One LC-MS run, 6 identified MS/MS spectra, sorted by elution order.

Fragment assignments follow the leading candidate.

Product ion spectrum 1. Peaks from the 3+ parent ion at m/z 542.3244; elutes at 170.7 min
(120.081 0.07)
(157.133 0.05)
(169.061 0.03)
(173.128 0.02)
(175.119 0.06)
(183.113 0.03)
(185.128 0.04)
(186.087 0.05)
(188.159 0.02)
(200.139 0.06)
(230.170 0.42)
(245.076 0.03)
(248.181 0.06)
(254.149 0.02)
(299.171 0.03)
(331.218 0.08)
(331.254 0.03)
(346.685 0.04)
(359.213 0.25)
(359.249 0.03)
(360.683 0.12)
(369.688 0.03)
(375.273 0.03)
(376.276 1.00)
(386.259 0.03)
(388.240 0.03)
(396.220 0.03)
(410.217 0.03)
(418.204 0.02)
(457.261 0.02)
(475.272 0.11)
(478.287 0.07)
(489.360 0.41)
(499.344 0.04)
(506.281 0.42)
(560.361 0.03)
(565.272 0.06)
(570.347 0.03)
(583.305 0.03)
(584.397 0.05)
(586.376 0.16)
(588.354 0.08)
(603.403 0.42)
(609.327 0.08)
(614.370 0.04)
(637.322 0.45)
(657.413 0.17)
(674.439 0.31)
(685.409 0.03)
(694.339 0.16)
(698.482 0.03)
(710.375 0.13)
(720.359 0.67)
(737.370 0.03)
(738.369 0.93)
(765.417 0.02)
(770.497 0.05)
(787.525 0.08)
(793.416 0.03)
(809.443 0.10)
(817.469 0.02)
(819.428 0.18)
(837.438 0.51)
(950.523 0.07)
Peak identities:
m/z 376.28: y1 +K(tmt)
m/z 489.36: y2 +L
m/z 603.40: y3 +N
m/z 674.44: y4 +A
m/z 787.53: y5 +L
m/z 359.21: b1 +(tmt)-E
m/z 506.28: b2 +F
m/z 637.32: b3 +M
m/z 738.37: b4 +T
m/z 837.44: b5 +V
m/z 950.52: b6 +L
m/z 359.25: y1-NH3
m/z 586.38: y3-NH3
m/z 657.41: y4-NH3
m/z 770.50: y5-NH3
m/z 720.36: b4-H2O
m/z 819.43: b5-H2O
m/z 331.22: a1
m/z 478.29: a2
m/z 609.33: a3
m/z 710.38: a4
m/z 809.44: a5
m/z 157.13: internal-LA-CO
m/z 185.13: internal-LA
m/z 186.09: internal-AN
m/z 299.17: internal-LAN
m/z 120.08: F immonium
m/z 230.17: whole tag
Peptide candidates:
* (tmt)-EFMTVLANLK(tmt) at M+1 (confidence 0.99)
Taxon: Homo sapiens

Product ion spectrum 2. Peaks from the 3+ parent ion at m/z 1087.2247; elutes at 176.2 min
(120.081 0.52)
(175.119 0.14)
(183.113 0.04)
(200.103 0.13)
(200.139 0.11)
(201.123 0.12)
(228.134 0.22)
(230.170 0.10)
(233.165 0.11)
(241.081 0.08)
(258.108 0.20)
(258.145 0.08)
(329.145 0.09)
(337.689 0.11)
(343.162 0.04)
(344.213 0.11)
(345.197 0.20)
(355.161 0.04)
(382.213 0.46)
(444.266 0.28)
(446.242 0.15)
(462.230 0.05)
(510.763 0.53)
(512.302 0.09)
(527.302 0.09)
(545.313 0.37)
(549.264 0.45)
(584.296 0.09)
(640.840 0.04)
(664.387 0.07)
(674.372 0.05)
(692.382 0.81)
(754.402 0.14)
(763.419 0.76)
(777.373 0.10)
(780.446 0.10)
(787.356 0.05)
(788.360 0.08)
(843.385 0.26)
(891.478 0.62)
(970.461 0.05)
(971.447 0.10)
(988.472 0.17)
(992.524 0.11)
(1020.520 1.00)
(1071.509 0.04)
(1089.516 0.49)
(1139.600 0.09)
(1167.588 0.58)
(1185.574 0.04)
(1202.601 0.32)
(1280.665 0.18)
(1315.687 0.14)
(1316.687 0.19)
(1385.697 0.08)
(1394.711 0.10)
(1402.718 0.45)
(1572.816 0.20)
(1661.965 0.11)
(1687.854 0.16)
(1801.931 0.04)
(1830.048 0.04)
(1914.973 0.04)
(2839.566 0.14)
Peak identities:
m/z 175.12: y1 +R
m/z 462.23: y4 +GTE
m/z 549.26: y5 +S
m/z 777.37: y7 +VE
m/z 345.20: b1 +(tmt)-D
m/z 444.27: b2 +V
m/z 545.31: b3 +T
m/z 692.38: b4 +F
m/z 763.42: b5 +A
m/z 891.48: b6 +Q
m/z 1020.52: b7 +E
m/z 1167.59: b8 +F
m/z 1280.67: b9 +I
m/z 1394.71: b10 +N
m/z 988.47: y9-CH4SO
m/z 1089.52: y10-CH4SO
m/z 1202.60: y11-CH4SO
m/z 1315.69: y12-CH4SO
m/z 1402.72: y13-CH4SO
m/z 1572.82: y15-CH4SO
m/z 1687.85: y16-CH4SO
m/z 1914.97: y18-CH4SO
m/z 527.30: b3-H2O
m/z 674.37: b4-H2O
m/z 664.39: a4
m/z 992.52: a7
m/z 1139.60: a8
m/z 183.11: internal-VT-H2O
m/z 200.10: internal-AQ
m/z 200.14: internal-IN-CO
m/z 201.12: internal-VT
m/z 228.13: internal-IN
m/z 258.11: internal-QE
m/z 258.15: internal-GIS
m/z 329.15: internal-AQE
m/z 343.16: internal-NLD
m/z 120.08: F immonium
m/z 230.17: whole tag
m/z 1316.69: y12-CH4SO isotope
Peptide candidates:
* (tmt)-DVTFAQEFINLDGISLLTQM(ox)VESGTER at M+1 (confidence 0.90)
Taxon: Homo sapiens

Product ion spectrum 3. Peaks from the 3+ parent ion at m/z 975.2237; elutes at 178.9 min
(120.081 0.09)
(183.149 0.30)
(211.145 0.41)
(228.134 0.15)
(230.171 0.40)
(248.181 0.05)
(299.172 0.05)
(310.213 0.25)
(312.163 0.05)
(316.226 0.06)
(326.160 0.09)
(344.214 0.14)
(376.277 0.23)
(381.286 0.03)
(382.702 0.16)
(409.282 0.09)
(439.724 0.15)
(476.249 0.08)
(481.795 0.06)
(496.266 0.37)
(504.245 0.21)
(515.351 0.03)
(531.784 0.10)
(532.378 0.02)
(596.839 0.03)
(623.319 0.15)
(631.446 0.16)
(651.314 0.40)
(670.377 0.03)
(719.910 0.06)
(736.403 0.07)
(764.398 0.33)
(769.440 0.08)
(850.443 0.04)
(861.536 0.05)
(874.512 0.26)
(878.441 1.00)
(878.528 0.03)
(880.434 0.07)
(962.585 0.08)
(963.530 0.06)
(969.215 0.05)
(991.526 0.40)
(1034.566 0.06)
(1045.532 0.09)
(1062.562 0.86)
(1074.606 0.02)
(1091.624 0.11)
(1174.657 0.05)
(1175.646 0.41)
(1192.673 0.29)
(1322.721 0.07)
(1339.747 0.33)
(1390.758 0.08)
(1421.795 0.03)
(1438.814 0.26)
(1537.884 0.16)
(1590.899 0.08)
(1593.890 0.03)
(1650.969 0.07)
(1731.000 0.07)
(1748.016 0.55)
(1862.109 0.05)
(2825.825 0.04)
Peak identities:
m/z 376.28: y1 +K(tmt)
m/z 532.38: y2 +R
m/z 631.45: y3 +V
m/z 316.23: y3++
m/z 861.54: y5 +TE
m/z 962.59: y6 +T
m/z 481.80: y6++
m/z 1091.62: y7 +E
m/z 1192.67: y8 +T
m/z 596.84: y8++
m/z 1339.75: y9 +F
m/z 670.38: y9++
m/z 1438.81: y10 +V
m/z 719.91: y10++
m/z 1537.88: y11 +V
m/z 769.44: y11++
m/z 1650.97: y12 +I
m/z 1748.02: y13 +P
m/z 874.51: y13++
m/z 344.21: b1 +(tmt)-N
m/z 504.25: b2 +C(cam)
m/z 651.31: b3 +F
m/z 764.40: b4 +L
m/z 878.44: b5 +N
m/z 991.53: b6 +L
m/z 1062.56: b7 +A
m/z 1175.65: b8 +I
m/z 1731.00: b13
m/z 515.35: y2-NH3
m/z 1074.61: y7-NH3
m/z 1174.66: y8-H2O
m/z 1322.72: y9-NH3
m/z 1421.80: y10-NH3
m/z 1045.53: b7-NH3
m/z 476.25: a2
m/z 623.32: a3
m/z 736.40: a4
m/z 850.44: a5
m/z 963.53: a6
m/z 1034.57: a7
m/z 969.22: precursor-NH3+++
m/z 183.15: internal-IP-CO
m/z 211.15: internal-IP
m/z 228.13: internal-LN
m/z 299.17: internal-NLA
m/z 310.21: internal-PIV
m/z 409.28: internal-PIVV
m/z 120.08: F immonium
m/z 230.17: whole tag
Peptide candidates:
* (tmt)-NC(cam)FLNLAIPIVVFTETTEVRK(tmt) at M+1 (confidence 0.99)
Taxon: Homo sapiens

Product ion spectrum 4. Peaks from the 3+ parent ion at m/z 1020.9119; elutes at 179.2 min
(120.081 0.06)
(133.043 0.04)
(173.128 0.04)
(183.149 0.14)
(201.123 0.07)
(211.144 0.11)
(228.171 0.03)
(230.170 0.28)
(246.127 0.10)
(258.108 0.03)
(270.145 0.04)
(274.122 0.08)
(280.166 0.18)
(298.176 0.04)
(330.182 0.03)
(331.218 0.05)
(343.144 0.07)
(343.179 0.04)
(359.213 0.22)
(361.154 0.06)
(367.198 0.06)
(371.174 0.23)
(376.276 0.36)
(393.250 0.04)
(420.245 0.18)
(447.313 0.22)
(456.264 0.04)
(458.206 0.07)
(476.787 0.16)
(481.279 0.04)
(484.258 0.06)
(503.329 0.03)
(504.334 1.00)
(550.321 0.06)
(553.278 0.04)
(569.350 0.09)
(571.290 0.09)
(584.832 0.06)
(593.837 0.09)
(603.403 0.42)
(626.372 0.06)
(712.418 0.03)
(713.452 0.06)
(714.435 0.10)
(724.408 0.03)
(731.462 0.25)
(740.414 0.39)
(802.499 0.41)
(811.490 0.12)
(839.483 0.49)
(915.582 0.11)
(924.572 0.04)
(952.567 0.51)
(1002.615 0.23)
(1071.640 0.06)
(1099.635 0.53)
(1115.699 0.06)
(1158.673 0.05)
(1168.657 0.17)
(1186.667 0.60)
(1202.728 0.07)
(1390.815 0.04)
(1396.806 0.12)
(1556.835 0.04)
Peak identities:
m/z 376.28: y1 +K(tmt)
m/z 447.31: y2 +A
m/z 504.33: y3 +G
m/z 603.40: y4 +V
m/z 731.46: y5 +Q
m/z 802.50: y6 +A
m/z 915.58: y7 +L
m/z 1002.62: y8 +S
m/z 1115.70: y9 +L
m/z 1202.73: y10 +S
m/z 1390.82: y12 +ST
m/z 359.21: b1 +(tmt)-E
m/z 456.26: b2 +P
m/z 569.35: b3 +L
m/z 626.37: b4 +G
m/z 740.41: b5 +N
m/z 839.48: b6 +V
m/z 952.57: b7 +L
m/z 1099.64: b8 +F
m/z 1186.67: b9 +S
m/z 1396.81: b11 +PI
m/z 1556.84: b12 +C(cam)
m/z 714.44: y5-NH3
m/z 1168.66: b9-H2O
m/z 331.22: a1
m/z 712.42: a5
m/z 811.49: a6
m/z 924.57: a7
m/z 1071.64: a8
m/z 1158.67: a9
m/z 173.13: internal-LS-CO
m/z 183.15: internal-PL-CO
m/z 201.12: internal-LS
m/z 211.14: internal-PL
m/z 246.13: internal-IC(cam)-CO
m/z 274.12: internal-IC(cam)
m/z 280.17: internal-SPI-H2O
m/z 298.18: internal-SPI
m/z 343.14: internal-C(cam)LS-H2O
m/z 361.15: internal-C(cam)LS
m/z 371.17: internal-PIC(cam)
m/z 458.21: internal-SPIC(cam)
m/z 481.28: internal-PLGNV
m/z 484.26: internal-PIC(cam)L
m/z 571.29: internal-PIC(cam)LS
m/z 120.08: F immonium
m/z 133.04: C(cam) immonium
m/z 230.17: whole tag
Peptide candidates:
* (tmt)-EPLGNVLFSPIC(cam)LSTSLSLAQVGAK(tmt) at M+1 (confidence 0.99)
Taxon: Homo sapiens

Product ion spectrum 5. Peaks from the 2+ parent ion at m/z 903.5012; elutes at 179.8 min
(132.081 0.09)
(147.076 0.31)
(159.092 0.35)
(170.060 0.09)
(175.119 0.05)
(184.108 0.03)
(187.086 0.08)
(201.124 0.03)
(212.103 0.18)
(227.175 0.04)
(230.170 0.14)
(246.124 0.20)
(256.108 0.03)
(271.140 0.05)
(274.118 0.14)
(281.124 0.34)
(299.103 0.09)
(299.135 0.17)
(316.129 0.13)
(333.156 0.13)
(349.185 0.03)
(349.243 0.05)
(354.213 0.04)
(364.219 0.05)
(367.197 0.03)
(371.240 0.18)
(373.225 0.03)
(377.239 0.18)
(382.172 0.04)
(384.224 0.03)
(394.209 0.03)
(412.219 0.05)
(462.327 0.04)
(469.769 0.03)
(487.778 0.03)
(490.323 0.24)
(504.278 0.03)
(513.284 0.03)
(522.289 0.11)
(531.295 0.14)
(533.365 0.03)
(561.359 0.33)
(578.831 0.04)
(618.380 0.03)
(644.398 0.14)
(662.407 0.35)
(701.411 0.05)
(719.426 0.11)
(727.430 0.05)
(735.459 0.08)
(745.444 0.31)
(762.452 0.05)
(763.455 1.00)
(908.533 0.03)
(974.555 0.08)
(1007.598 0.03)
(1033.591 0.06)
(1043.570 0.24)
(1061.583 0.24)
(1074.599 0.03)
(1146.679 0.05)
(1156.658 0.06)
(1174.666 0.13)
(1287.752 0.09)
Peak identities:
m/z 147.08: y1 +Q
m/z 333.16: y2 +W
m/z 377.24: b1 +(tmt)-F
m/z 490.32: b2 +L
m/z 561.36: b3 +A
m/z 662.41: b4 +T
m/z 763.46: b5 +T
m/z 974.56: b7 +PN
m/z 1061.58: b8 +S
m/z 1174.67: b9 +L
m/z 1287.75: b10 +L
m/z 316.13: y2-NH3
m/z 644.40: b4-H2O
m/z 745.44: b5-H2O
m/z 1156.66: b9-H2O
m/z 349.24: a1
m/z 462.33: a2
m/z 533.37: a3
m/z 735.46: a5
m/z 1033.59: a8
m/z 1146.68: a9
m/z 184.11: internal-PN-CO
m/z 201.12: internal-SL
m/z 212.10: internal-PN
m/z 227.18: internal-LL
m/z 246.12: internal-SW-CO
m/z 256.11: internal-SW-H2O
m/z 274.12: internal-SW
m/z 281.12: internal-PNS-H2O
m/z 299.14: internal-PNS
m/z 412.22: internal-PNSL
m/z 159.09: W immonium
m/z 230.17: whole tag
Peptide candidates:
* (tmt)-FLATTPNSLLVSWQ (confidence 0.99)
Taxon: Homo sapiens

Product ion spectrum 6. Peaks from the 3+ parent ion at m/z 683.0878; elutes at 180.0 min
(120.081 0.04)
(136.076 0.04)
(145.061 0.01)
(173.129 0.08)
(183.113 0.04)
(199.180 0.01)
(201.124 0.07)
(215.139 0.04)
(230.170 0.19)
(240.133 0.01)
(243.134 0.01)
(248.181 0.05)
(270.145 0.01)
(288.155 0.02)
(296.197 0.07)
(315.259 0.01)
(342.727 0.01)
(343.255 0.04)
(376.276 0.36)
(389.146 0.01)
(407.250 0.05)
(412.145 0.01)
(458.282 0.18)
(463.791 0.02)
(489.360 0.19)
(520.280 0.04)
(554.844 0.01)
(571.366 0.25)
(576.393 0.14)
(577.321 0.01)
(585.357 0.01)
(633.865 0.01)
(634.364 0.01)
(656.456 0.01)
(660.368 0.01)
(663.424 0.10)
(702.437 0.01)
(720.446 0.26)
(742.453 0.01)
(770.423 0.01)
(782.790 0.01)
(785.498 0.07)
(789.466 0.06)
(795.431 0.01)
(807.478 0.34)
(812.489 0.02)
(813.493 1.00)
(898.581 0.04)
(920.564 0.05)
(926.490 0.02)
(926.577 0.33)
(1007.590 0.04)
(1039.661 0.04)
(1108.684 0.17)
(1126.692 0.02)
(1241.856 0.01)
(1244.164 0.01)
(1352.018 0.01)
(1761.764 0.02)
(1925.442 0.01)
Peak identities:
m/z 376.28: y1 +K(tmt)
m/z 489.36: y2 +L
m/z 576.39: y3 +S
m/z 663.42: y4 +S
m/z 720.45: y5 +G
m/z 807.48: y6 +S
m/z 920.56: y7 +I
m/z 1007.59: y8 +S
m/z 343.26: b1 +(tmt)-I
m/z 458.28: b2 +D
m/z 571.37: b3 +L
m/z 813.49: b5 +LE
m/z 926.58: b6 +L
m/z 1039.66: b7 +L
m/z 1126.69: b8 +S
m/z 702.44: y5-H2O
m/z 789.47: y6-H2O
m/z 1108.68: b8-H2O
m/z 315.26: a1
m/z 785.50: a5
m/z 898.58: a6
m/z 145.06: internal-SG
m/z 173.13: internal-LS-CO
m/z 183.11: internal-LS-H2O
m/z 201.12: internal-LS
m/z 215.14: internal-LE-CO
m/z 243.13: internal-LE
m/z 270.15: internal-SIS-H2O
m/z 288.16: internal-SIS
m/z 230.17: whole tag
Peptide candidates:
* (tmt)-IDLLELLSISGSSLK(tmt) at M+1 (confidence 0.99)
Taxon: Homo sapiens

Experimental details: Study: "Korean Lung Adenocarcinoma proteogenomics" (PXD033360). The sample analysed here came from Homo sapiens. Sample details: material: lung tissue; clinical group: never-smoker lung adenocarcinoma without EGFR or ALK alteration; extract: tryptic peptides, high-pH reversed-phase fraction, global proteome; fraction: 3. Protease: trypsin. For these measurements the instrument was Q Exactive and fragmentation was done by HCD.